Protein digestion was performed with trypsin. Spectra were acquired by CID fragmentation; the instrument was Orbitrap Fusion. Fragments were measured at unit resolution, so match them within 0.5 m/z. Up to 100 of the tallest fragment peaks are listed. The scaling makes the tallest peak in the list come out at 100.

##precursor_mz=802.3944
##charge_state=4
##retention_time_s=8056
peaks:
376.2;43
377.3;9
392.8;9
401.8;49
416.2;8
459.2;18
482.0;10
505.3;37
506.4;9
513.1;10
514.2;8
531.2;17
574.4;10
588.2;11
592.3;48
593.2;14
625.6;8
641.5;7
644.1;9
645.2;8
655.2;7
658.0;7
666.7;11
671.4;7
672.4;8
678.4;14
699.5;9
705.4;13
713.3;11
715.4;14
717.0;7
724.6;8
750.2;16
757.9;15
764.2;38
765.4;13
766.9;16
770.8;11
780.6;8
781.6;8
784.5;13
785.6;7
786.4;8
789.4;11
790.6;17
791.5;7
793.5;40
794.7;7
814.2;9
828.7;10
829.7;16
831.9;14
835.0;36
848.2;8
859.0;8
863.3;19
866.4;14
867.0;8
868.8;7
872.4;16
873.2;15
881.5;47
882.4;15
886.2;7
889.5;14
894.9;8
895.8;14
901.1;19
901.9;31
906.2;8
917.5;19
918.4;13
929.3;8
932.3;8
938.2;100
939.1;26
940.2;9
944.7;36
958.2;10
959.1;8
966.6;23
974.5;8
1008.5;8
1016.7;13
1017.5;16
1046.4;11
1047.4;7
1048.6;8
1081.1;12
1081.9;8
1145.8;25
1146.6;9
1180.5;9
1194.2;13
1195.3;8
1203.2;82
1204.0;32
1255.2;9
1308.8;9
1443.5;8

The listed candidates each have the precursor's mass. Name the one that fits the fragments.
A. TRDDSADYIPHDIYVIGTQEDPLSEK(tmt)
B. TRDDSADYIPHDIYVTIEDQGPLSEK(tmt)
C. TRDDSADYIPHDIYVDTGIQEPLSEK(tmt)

Option: A; peptide: TRDDSADYIPHDIYVIGTQEDPLSEK(tmt). b and y ions matched to peaks: 26 for A, 17 for B and 17 for C.

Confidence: 99%
Explained peaks:
b(16)(2+) 938.2
b(21)(2+) 1203.2
y(5)(2+) 401.8
y(3) 592.3
b(15)(2+) 881.5
y(1) 376.2
b(20)(3+) 764.2
y(2) 505.3
b(25)(3+) 944.7
b(22)(3+) 835.0
b(20)(2+) 1145.8
b(17)(2+) 966.6
y(6) 917.5
b(13)(2+) 750.2
y(3) iso1 593.2
b(14)(2+) 831.9
y(5)-18 784.5
y(4) 705.4
y(6) iso1 918.4
b(21)-18(2+) 1194.2
b(19)(2+) 1081.1
y(7) 1046.4
y(2) iso1 506.4
y(1) iso1 377.3
y(7) iso1 1047.4
y(5)-18 iso1 785.6